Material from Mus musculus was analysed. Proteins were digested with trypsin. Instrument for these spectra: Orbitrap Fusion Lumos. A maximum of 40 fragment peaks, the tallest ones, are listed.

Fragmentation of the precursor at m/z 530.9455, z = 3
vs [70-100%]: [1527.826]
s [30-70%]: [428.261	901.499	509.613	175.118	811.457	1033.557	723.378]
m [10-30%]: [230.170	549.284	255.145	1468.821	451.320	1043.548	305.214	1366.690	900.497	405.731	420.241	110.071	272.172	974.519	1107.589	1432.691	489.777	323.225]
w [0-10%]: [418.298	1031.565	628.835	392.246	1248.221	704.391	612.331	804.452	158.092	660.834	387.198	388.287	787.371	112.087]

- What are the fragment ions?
  y(1) +R = 175.12; y(2) +P = 272.17; y(4) +GV = 428.26; y(7) +PM[Oxidation]D = 787.37; b(1) +[TMTpro]-D = 420.24; b(2) +E = 549.28; b(4) +VR = 804.45; b(5) +P = 901.50; y(1)-NH3 = 158.09; y(2)-NH3 = 255.15; y(7)-CH4SO = 723.38; y(10)-CH4SO = 1107.59; a(1) = 392.25; prec-CH4SO+++ = 509.61; imm(R-NH3) = 112.09; whole tag = 305.21

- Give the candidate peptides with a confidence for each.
  [TMTpro]-DEVRPM[Oxidation]DGVPR - 99%

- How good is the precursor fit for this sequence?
  Theoretical m/z = 530.9458, thus error = -0.6 ppm.

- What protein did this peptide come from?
  Hormone-sensitive lipase (Lipe, P54310), residues 626 to 636.